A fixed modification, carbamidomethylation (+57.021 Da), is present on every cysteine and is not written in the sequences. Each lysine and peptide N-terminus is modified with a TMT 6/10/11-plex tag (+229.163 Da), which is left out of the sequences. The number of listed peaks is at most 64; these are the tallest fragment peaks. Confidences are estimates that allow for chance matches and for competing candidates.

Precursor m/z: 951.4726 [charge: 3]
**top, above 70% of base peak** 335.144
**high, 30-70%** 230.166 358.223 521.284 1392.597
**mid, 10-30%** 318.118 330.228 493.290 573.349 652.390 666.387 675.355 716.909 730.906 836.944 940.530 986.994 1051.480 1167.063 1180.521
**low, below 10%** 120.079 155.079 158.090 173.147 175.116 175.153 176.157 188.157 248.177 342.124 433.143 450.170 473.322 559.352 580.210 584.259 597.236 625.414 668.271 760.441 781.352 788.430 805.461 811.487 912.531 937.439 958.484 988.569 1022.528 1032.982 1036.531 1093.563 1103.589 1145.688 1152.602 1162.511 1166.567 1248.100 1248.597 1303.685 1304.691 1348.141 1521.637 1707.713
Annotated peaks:
| m/z | ion |
|---|---|
| 335.144 | y(2) |
| 358.223 | b(1) |
| 230.166 | intact tag |
| 1392.597 | y(12) |
| 521.284 | b(2) |
| 730.906 | b(8)^2+ |
| 1180.521 | y(10) |
| 573.349 | b(6)^2+ |
| 1167.063 | y(18)^2+ M+1 |
| 836.944 | b(10)^2+ |
| 330.228 | a(1) |
| 493.290 | a(2) |
| 986.994 | b(13)^2+ |
| 940.530 | int. PGIKWE |
| 318.118 | y(2)-NH3 |
| 675.355 | b(4) |
| 1051.480 | y(9) |
| 666.387 | b(7)^2+ |
| 760.441 | a(5) |
| 175.116 | y(1) |
| 1166.567 | y(18)^2+ |
| 788.430 | b(5) |
| 668.271 | y(5) |
| 781.352 | y(6) |
| 625.414 | int. PGIK |
| 1036.531 | b(14)^2+ |
| 958.484 | b(12)^2+ |
| 1248.597 | y(19)^2+ M+1 |
| 937.439 | y(8) |
| 1707.713 | y(14) |
| 597.236 | y(4) |
| 120.079 | imm. F |
| 1521.637 | y(13) |
| 811.487 | int. PGIKW |
| 1032.982 | y(15)^2+ |
| 450.170 | y(3) |
| 433.143 | y(3)-NH3 |
| 1162.511 | y(10)-H2O |
| 342.124 | int. EPD |
| 155.079 | int. PG |
| 1248.100 | y(19)^2+ |
| 580.210 | y(4)-NH3 |
| 1145.688 | b(6) |
| 158.090 | y(1)-NH3 |
Rank 1: QYPGIKWEPDENGVIAFDCR (confidence 0.99)
Modifications: only the fixed ones
Monoisotopic mass: 2851.4369 Da
Precursor mass error: -14.3 ppm
Matched intensity: 86%
Backbone bonds with an ion: 17 of 19
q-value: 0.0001
Measured neutral mass: 2851.396 Da

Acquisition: The sample was sourced from Mus musculus. Sample conditions: run type: fraction series; material: striatum; mixed conditions: vehicle + L-dopa and sitagliptin + L-dopa; fraction: fraction 01. Proteolytic enzyme: trypsin. Instrument and fragmentation method: Orbitrap Exploris 240, HCD.